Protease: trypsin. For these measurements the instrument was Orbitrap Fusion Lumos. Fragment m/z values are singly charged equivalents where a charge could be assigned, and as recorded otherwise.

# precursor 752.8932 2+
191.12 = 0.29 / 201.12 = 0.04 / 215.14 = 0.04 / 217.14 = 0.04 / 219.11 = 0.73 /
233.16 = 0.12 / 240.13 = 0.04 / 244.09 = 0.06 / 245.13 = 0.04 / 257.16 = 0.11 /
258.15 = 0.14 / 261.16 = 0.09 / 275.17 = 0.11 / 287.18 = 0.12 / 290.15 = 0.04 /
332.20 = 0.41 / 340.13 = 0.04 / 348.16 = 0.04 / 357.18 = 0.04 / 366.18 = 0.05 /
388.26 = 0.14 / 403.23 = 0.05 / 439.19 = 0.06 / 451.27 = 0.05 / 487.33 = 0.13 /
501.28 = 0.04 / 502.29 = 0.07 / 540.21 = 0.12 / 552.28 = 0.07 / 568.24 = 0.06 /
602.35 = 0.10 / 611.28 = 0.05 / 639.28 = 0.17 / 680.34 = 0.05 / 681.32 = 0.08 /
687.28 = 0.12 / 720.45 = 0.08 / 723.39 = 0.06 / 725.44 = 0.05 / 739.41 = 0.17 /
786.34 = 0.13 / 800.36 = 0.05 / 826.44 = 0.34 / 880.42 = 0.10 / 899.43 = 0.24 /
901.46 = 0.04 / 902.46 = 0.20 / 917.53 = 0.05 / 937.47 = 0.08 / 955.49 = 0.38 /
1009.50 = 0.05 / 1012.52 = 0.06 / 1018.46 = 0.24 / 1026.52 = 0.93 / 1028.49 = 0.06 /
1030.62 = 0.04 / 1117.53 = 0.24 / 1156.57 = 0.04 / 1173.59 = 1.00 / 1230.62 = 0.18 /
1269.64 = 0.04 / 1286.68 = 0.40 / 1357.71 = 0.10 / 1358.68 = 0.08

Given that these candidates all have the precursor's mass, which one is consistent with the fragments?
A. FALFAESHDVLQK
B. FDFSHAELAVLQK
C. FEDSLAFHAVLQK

The answer is FALFAESHDVLQK, option A. Number of matched b and y ions: 17 for A, 8 for B and 8 for C.

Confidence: confident
Annotation:
- y10, 1173.59
- y9, 1026.52
- b2, 219.11
- b3, 332.20
- y11, 1286.68
- y8, 955.49
- y7, 826.44
- a2, 191.12
- b10, 1117.53
- b9, 1018.46
- b11, 1230.62
- y6, 739.41
- y2-NH3, 258.15
- y3, 388.26
- y4, 487.33
- LF-CO internal, 233.16
- y2-H2O, 257.16
- y2, 275.17
- y5, 602.35
- y12, 1357.71
- LF internal, 261.16
- y8-H2O, 937.47
- b12, 1358.68
- SHDV internal, 439.19
- y9-NH3, 1009.50
- ALFA internal, 403.23
- SHD internal, 340.13
- y11-NH3, 1269.64
- FAE internal, 348.16
- y10-NH3, 1156.57